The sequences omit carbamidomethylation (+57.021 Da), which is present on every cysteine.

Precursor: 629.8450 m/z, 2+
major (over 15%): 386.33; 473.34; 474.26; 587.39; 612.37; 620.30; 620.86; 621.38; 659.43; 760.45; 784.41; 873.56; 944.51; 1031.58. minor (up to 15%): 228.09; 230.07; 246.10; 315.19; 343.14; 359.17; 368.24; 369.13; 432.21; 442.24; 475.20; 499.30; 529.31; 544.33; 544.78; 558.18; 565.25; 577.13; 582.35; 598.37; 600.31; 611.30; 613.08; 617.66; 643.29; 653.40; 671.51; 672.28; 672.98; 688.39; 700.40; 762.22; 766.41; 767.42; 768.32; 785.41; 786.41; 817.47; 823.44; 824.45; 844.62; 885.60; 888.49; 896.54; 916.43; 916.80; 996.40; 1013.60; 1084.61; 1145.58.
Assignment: INSALTWNLAR
Assignment confidence: firm, 99%
PTMs: none; Monoisotopic mass: 1257.6830 Da; Error: -6.0 ppm; Intensity explained: 52%; Organism: Prymnesium parvum
Peak labels:
mz,ion
228.09,b2
246.10,y2
315.19,b3
359.17,y3
368.24,b4-H2O
386.33,b4
473.34,y4
499.30,b5
582.35,b6-H2O
600.31,b6
620.86,prec-H2O 2+
659.43,y5
760.45,y6
786.41,b7
873.56,y7
944.51,y8
1013.60,b9
1031.58,y9
1084.61,b10
1145.58,y10

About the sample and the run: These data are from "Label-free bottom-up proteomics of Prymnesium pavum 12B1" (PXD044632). This sample is of Prymnesium parvum origin. Experimental condition: strain: 12B1; material: lyophilized cell pellet; extract: tryptic peptides (urea/SDS lysate). Cleaved with trypsin. Measured on Orbitrap Fusion (CID). Expect fragment mass errors of up to 0.5 m/z.